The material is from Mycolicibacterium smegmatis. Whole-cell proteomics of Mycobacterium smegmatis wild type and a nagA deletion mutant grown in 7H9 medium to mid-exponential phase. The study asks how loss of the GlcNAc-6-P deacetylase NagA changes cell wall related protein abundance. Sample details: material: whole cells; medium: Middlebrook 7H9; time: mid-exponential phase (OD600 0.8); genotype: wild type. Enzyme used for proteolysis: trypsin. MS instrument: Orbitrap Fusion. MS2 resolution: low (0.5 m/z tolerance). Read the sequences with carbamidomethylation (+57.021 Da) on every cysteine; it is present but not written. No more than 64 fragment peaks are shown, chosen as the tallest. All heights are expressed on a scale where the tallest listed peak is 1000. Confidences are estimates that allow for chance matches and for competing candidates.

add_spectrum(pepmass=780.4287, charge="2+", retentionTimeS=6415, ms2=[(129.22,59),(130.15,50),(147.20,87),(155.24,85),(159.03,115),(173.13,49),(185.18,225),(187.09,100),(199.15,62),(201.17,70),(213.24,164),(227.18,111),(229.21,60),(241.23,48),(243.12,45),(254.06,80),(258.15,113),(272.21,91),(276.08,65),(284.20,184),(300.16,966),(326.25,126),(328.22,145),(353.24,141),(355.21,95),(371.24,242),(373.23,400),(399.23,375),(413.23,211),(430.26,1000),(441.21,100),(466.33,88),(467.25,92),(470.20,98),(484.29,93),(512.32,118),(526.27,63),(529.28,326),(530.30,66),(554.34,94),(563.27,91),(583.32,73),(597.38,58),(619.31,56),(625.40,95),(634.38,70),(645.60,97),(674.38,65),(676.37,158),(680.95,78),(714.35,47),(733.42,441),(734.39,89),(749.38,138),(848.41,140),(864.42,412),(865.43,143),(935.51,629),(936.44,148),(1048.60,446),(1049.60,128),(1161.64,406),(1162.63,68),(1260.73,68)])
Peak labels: 129.22 = y1-H2O, 147.20 = y1, 159.03 = a2, 187.09 = b2, 258.15 = y2-H2O, 272.21 = a3, 276.08 = y2, 300.16 = b3, 355.21 = y3-H2O, 371.24 = a4, 373.23 = y3, 399.23 = b4, 413.23 = y4-NH3, 430.26 = y4, 484.29 = a5, 512.32 = b5, 529.28 = y5, 530.30 = y5 iso1, 597.38 = a6, 625.40 = b6, 676.37 = y6, 733.42 = y7, 734.39 = y7 iso1, 864.42 = y8, 865.43 = y8 iso1, 935.51 = y9, 936.44 = y9 iso1, 1048.60 = y10, 1049.60 = y10 iso1, 1161.64 = y11, 1162.63 = y11 iso1, 1260.73 = y12
Potential peptides: {"ADLVLLAMGFVGPEK": "very high"}
Elemental formula: C72H118N16O20S; Calculated monoisotopic mass: 1558.8429 Da; Error: -0.0 ppm; Backbone bonds with an ion: 13 of 14; Precursor neutral mass: 1558.843 Da; Order taken from the database: A1-D2